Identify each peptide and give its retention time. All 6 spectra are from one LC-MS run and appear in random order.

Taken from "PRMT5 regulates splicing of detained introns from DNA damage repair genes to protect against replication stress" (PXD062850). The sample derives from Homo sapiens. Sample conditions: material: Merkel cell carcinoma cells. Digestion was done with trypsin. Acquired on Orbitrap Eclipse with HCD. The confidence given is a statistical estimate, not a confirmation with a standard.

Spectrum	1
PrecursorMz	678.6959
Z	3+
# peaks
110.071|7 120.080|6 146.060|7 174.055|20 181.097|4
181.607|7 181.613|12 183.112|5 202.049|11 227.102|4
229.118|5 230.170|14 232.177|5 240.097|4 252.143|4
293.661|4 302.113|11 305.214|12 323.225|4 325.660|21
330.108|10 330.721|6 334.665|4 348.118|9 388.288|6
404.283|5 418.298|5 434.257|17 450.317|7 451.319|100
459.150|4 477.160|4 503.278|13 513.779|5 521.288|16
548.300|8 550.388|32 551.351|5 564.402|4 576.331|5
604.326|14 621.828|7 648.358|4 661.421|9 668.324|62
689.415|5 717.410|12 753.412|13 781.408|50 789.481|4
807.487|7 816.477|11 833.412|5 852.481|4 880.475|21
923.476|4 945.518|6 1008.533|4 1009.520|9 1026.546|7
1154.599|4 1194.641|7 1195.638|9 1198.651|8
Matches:
#1 (+304.21)-ESM(+15.99)LVEW(+31.99)EQVK(+304.21), 0.90
Ions assigned: y1+ at 451.32, b3+ at 668.32, b4+ at 781.41, y2+ at 550.39, b5+ at 880.48, b1+ at 434.26, b2+ at 521.29, b3-CH4SO+ at 604.33, b2-H2O+ at 503.28, a4+ at 753.41, b4-CH4SO+ at 717.41, intact tag at 305.21, b5-CH4SO+ at 816.48, internal-EW(+31.99)-H2O at 330.11, y3-NH3+ at 661.42, internal-EW(+31.99) at 348.12, b6+ at 1009.52, y4+ at 807.49, b6-CH4SO+ at 945.52, internal-VE at 229.12, a5+ at 852.48, y6+ at 1154.60, internal-EW(+31.99)E at 477.16, y5-NH3+ at 1008.53, y4-H2O+ at 789.48, internal-EW(+31.99)E-H2O at 459.15
tR = 55.7 min

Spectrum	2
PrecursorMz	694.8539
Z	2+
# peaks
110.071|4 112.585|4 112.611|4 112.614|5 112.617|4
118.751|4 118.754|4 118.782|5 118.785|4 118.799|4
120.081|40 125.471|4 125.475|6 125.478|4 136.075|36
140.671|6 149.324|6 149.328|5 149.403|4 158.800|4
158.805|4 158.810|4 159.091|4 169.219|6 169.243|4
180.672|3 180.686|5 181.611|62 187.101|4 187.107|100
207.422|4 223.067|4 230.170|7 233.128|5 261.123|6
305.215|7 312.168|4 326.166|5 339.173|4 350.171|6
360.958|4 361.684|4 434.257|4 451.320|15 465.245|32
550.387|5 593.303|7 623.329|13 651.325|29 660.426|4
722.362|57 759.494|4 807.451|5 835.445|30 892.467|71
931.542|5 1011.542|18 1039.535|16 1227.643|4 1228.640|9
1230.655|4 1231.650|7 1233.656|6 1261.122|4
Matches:
#1 (+304.21)-C(+57.02)WALGFYPA, 0.99
Ions assigned: y2+ at 187.11, b5+ at 892.47, b3+ at 722.36, imm(F) at 120.08, imm(Y) at 136.08, b1+ at 465.25, b4+ at 835.45, b2+ at 651.33, a6+ at 1011.54, b6+ at 1039.54, a2+ at 623.33, intact tag at 305.22, internal-YP at 261.12, y3+ at 350.17, internal-YP-CO at 233.13, a4+ at 807.45, imm(W) at 159.09
tR = 66.9 min

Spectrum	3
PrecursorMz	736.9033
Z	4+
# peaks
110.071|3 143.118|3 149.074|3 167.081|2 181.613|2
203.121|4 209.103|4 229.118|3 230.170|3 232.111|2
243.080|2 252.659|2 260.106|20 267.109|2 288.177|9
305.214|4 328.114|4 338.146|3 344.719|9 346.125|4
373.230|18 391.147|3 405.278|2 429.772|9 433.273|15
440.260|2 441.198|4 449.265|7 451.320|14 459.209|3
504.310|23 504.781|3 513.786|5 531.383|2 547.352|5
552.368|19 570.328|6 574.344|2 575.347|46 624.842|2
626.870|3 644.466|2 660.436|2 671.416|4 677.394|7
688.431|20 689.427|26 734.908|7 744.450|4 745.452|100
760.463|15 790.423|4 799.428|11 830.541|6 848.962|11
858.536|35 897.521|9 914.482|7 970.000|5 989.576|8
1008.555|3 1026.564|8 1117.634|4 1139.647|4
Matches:
#1 (+304.21)-QAALGIMQMVEDTLIEHAHTK(+304.21), 0.99
Ions assigned: b5+ at 745.45, b3+ at 575.35, b6+ at 858.54, y3+ at 689.43, b2+ at 504.31, b4+ at 688.43, internal-MQ at 260.11, y2+ at 552.37, y4+ at 760.46, b1+ at 433.27, y1+ at 451.32, y11++ at 799.43, y12++ at 848.96, y5+ at 897.52, b7+ at 989.58, y6+ at 1026.56, y5++ at 449.27, y13++ at 914.48, y9++ at 677.39, y10++ at 734.91, y7++ at 570.33, a6+ at 830.54, y14-NH3++ at 970.00, y6++ at 513.79, a3+ at 547.35, y11-H2O++ at 790.42, y7+ at 1139.65, internal-EDT-H2O at 328.11, y3-H2O+ at 671.42, internal-HA at 209.10, intact tag at 305.21, b8+ at 1117.63, internal-EDT at 346.13, y8++ at 626.87, y6-H2O++ at 504.78, imm(H) at 110.07, internal-MQM at 391.15, y6-H2O+ at 1008.56, internal-EDTL at 459.21, internal-EHA at 338.15, internal-VE at 229.12, a4+ at 660.44, internal-EH at 267.11, a1+ at 405.28, internal-MQ-CO at 232.11, y5-H2O++ at 440.26
tR = 84.7 min

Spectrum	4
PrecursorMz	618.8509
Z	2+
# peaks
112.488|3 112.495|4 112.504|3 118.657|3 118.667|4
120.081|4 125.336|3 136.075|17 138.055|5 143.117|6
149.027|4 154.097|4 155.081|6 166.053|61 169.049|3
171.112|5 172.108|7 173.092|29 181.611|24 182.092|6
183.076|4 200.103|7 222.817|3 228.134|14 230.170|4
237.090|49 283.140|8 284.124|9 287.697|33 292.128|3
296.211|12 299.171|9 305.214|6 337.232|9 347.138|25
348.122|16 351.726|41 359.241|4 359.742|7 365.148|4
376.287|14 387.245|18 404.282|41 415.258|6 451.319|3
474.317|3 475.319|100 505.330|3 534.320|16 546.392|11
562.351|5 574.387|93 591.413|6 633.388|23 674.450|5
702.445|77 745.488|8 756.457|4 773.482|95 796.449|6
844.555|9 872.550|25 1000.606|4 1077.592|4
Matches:
#1 (+304.21)-VAVQAVQAM(+15.99), 0.99
Ions assigned: b2+ at 475.32, b5+ at 773.48, b3+ at 574.39, b4+ at 702.45, y1+ at 166.05, y2+ at 237.09, b1+ at 404.28, y2-CH4SO+ at 173.09, y3-H2O+ at 347.14, b6+ at 872.55, y3-NH3+ at 348.12, a1+ at 376.29, internal-VQ at 228.13, a3+ at 546.39, internal-AVQ at 299.17, a6+ at 844.56, a5+ at 745.49, internal-QA at 200.10, internal-QA-CO at 172.11, intact tag at 305.21, internal-AV-CO at 143.12, a4+ at 674.45, internal-AV at 171.11, b5-NH3+ at 756.46, b7+ at 1000.61, y3+ at 365.15
tR = 36.6 min

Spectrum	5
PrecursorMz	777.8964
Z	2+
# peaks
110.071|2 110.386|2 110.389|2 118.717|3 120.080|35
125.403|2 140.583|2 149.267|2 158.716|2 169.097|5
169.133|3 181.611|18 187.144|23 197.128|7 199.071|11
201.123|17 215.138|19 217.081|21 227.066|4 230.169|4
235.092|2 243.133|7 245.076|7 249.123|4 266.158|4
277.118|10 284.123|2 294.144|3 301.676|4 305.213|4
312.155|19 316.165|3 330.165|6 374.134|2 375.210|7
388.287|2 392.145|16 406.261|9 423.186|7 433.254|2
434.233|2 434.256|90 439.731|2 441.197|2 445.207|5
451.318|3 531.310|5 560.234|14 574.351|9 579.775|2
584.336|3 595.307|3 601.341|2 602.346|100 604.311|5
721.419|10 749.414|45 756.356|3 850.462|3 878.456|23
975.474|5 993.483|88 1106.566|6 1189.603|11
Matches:
#1 (+304.21)-EPAFEDITLES, 0.99
Ions assigned: b3+ at 602.35, b1+ at 434.26, b6+ at 993.48, b4+ at 749.41, imm(F) at 120.08, internal-IT-CO at 187.14, b5+ at 878.46, y2-H2O+ at 217.08, internal-IT at 215.14, internal-FED at 392.15, internal-PAFED at 560.23, b8-H2O+ at 1189.60, a4+ at 721.42, internal-FE at 277.12, a1+ at 406.26, a3+ at 574.35, internal-IT-H2O at 197.13, internal-LE at 243.13, internal-ED at 245.08, b7+ at 1106.57, y3-H2O+ at 330.17, internal-PAFE at 445.21, internal-PA at 169.10, b2+ at 531.31, b6-H2O+ at 975.47, internal-FE-CO at 249.12, intact tag at 305.21, internal-ED-H2O at 227.07, internal-PAF at 316.17, a5+ at 850.46, b3-H2O+ at 584.34, y2+ at 235.09, internal-FED-H2O at 374.13
tR = 51.2 min

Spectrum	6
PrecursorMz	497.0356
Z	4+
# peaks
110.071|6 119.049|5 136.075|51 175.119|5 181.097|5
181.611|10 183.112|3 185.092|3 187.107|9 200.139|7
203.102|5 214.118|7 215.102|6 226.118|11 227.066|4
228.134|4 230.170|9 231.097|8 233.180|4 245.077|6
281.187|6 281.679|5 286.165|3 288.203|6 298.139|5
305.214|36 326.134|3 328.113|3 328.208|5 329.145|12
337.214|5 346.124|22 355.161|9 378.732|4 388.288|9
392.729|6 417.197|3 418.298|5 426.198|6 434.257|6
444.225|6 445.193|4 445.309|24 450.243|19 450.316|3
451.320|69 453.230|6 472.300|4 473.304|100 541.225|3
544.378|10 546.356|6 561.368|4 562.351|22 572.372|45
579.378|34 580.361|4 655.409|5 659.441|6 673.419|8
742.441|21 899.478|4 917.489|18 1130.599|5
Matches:
#1 (+304.21)-PAVTEDVNIYQK(+304.21), 0.99
Ions assigned: b2+ at 473.30, y1+ at 451.32, imm(Y) at 136.08, b3+ at 572.37, intact tag at 305.21, y2+ at 579.38, a2+ at 445.31, internal-TED at 346.12, y2-NH3+ at 562.35, y3+ at 742.44, b6+ at 917.49, internal-DVN at 329.15, a3+ at 544.38, internal-DV-CO at 187.11, b4+ at 673.42, internal-TE at 231.10, internal-VN at 214.12, internal-NI-CO at 200.14, internal-ED at 245.08, internal-DV at 215.10, b4-H2O+ at 655.41, y2-NH3++ at 281.68, b8+ at 1130.60, internal-TE-CO at 203.10, internal-VTED at 445.19, y2-H2O+ at 561.37, internal-ED-H2O at 227.07, internal-NI at 228.13, b6-H2O+ at 899.48, internal-TED-H2O at 328.11
tR = 35.0 min